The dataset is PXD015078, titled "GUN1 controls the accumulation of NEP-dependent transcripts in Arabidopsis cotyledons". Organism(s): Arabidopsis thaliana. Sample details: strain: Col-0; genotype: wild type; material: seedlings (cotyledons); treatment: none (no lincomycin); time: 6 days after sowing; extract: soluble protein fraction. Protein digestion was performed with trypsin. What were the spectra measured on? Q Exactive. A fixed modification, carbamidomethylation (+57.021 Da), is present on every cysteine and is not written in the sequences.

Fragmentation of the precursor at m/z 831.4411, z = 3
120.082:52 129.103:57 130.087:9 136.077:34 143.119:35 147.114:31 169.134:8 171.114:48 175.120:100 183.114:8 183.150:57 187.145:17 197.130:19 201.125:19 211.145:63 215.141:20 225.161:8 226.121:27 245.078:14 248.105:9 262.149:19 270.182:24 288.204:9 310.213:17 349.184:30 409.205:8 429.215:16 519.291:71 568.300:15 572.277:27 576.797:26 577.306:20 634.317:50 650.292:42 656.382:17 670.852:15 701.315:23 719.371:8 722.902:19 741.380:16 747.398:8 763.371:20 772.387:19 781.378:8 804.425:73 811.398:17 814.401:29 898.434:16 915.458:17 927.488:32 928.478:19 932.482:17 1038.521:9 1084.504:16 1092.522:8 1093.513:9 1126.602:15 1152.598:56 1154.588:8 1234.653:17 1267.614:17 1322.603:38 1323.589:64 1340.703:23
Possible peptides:
* KKPTLNSLDEVDPQLLEYFDK [99%]
Modifications: none | Formula: C113H178N26O37 | Precursor error: +6.8 ppm | Measured neutral mass: 2491.301 Da
Assignments: y1+ +K (147.114) | y3+ +FD (409.205) | y4+ +Y (572.277) | y5+ +E (701.315) | y6+ +L (814.401) | y7+ +L (927.488) | y9+ +PQ (1152.598) | y9++ (576.797) | y10+ +D (1267.614) | y10++ (634.317) | b2++ +KK (129.103) | b10+ (1126.602) | b12+ +VD (1340.703) | b12++ (670.852) | b13++ +P (719.371) | y1-NH3+ (130.087) | y8-NH3+ (1038.521) | F immonium (120.082) | Y immonium (136.077)